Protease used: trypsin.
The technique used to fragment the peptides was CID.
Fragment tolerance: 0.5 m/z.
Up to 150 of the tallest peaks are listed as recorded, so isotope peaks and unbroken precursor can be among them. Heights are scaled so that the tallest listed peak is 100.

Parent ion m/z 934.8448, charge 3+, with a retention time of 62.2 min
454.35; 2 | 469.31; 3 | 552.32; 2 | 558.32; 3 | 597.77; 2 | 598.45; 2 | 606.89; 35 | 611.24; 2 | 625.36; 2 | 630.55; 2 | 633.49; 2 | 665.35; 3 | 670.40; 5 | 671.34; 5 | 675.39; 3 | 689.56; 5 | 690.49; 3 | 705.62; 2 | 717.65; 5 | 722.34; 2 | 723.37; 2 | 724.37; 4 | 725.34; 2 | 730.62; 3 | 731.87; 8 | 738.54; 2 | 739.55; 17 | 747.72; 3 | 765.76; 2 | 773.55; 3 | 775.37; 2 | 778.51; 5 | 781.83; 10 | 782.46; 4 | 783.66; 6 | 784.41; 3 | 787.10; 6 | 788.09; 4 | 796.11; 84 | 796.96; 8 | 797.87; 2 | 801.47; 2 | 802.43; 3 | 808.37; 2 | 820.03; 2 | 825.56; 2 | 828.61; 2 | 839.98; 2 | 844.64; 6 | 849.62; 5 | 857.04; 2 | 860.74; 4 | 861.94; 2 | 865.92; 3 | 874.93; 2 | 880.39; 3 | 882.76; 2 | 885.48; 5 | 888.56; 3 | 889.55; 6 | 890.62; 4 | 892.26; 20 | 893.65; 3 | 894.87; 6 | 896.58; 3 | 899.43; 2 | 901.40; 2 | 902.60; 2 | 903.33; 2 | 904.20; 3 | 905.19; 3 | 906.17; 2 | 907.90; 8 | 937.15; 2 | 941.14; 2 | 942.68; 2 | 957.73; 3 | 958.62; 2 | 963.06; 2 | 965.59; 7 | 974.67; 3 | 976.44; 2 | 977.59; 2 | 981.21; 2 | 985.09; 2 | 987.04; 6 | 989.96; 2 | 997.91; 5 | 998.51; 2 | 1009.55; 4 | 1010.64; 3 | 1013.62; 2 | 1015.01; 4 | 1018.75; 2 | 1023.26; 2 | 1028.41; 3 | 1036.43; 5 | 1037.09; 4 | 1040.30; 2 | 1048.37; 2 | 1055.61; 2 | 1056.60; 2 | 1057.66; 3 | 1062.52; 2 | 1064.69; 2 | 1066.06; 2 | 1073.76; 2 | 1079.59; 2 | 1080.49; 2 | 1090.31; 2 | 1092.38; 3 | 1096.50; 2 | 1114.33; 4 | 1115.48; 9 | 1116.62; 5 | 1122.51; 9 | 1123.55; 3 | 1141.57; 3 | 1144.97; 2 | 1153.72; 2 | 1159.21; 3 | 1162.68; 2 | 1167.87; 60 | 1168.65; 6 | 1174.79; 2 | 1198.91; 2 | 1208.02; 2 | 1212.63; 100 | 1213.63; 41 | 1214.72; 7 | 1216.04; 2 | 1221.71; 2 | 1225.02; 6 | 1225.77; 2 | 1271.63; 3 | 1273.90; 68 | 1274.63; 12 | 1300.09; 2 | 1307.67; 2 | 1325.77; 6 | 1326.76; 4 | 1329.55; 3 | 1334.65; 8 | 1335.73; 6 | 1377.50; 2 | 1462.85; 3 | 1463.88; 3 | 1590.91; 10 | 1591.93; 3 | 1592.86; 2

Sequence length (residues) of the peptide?
Residues: 25.

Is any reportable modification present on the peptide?
No, there is none to report.

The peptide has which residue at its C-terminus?
Arginine [R].

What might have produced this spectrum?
{"KKPDPLEIGYQAHLPPESLSQLVSR": "99%"}

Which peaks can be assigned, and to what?
y7 at 802.43 | y8 at 889.55 | y10 at 1115.48 | y11 at 1212.63 | y11++ at 606.89 | y12 at 1325.77 | y13 at 1462.85 | y21++ at 1167.87 | y23++ at 1273.90 | y24+++ at 892.26 | b4 at 469.31 | b10 at 1141.57 | b13++ at 739.55 | b14 at 1590.91 | b14++ at 796.11 | b22++ at 1221.71 | y8 isotope at 890.62 | y10 isotope at 1116.62 | y11 isotope at 1213.63 | y12 isotope at 1326.76 | y13 isotope at 1463.88 | b14 isotope at 1591.93

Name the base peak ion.
The ion observed at m/z 1212.63 is y11. It represents the last 11 residues (PPESLSQLVSR), charge 1+.

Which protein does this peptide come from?
Protein bassoon (Bsn, O88737, Mus musculus), residues 2770 to 2794 (shared; other genes: 1).